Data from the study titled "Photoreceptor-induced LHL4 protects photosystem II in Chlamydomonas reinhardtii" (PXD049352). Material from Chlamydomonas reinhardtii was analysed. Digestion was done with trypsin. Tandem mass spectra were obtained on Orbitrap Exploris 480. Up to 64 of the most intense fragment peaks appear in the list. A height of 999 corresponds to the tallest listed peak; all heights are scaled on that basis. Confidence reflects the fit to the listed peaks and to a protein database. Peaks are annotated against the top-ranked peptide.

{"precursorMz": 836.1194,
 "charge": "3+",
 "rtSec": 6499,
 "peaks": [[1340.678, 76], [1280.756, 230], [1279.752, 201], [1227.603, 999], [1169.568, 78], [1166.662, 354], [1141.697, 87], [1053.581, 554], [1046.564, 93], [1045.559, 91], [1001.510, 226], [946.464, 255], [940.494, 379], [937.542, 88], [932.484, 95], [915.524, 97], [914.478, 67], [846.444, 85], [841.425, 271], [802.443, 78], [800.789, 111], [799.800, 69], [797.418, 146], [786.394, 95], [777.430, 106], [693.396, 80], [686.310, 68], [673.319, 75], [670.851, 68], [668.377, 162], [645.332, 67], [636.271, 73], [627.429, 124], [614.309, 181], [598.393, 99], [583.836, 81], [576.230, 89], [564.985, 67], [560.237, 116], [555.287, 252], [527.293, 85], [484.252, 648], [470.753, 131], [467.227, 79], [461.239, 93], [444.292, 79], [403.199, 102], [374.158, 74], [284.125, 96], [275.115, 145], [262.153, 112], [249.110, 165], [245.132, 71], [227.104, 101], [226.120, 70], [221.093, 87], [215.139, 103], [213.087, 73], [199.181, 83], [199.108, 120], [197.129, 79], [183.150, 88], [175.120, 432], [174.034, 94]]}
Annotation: nothing assigned
Proposed peptide: unidentified
Precursor neutral mass: 2505.336 Da